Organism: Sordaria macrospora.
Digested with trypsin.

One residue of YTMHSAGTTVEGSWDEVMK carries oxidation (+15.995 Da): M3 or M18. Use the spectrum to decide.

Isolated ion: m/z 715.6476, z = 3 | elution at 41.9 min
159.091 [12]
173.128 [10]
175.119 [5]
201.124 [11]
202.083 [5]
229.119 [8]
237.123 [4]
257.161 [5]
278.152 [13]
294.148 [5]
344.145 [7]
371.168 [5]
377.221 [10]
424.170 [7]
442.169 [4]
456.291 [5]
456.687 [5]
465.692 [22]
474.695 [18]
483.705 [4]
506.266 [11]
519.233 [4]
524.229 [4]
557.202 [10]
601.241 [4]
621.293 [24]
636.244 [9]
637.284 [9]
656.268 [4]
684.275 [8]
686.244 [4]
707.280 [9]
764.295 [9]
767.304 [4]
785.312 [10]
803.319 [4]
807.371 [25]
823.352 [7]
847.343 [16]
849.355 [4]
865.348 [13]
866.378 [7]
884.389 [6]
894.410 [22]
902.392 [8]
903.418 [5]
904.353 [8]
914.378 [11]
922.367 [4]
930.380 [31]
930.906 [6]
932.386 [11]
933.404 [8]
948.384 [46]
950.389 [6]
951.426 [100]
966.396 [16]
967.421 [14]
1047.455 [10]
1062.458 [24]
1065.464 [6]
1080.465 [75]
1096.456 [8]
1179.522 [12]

Site assignment: M3 (YTM(ox)HSAGTTVEGSWDEVMK). M3 accounts for y6 at 807.371, y8 at 951.426 and y9 at 1080.465, which M18 cannot do.

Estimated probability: 0.99
Marked peaks: 159.09 = imm(W) | 173.13 = internal TV-CO | 201.12 = internal TV | 229.12 = internal VE | 237.12 = a2 | 278.15 = y2 | 344.15 = internal DEV | 377.22 = y3 | 424.17 = b8-H2O^2+ | 474.70 = b9-H2O^2+ | 483.71 = b9^2+ | 506.27 = y4 | 524.23 = b10-H2O^2+ | 621.29 = y5 | 636.24 = b5 | 707.28 = b6 | 764.30 = b7 | 807.37 = y6 | 847.34 = b8-H2O | 865.35 = b8 | 894.41 = y7 | 932.39 = y17-NH3^2+ | 933.40 = y8-H2O | 948.38 = b9-H2O | 951.43 = y8 | 966.40 = b9 | 1047.46 = b10-H2O | 1062.46 = y9-H2O | 1065.46 = b10 | 1080.47 = y9 | 1179.52 = y10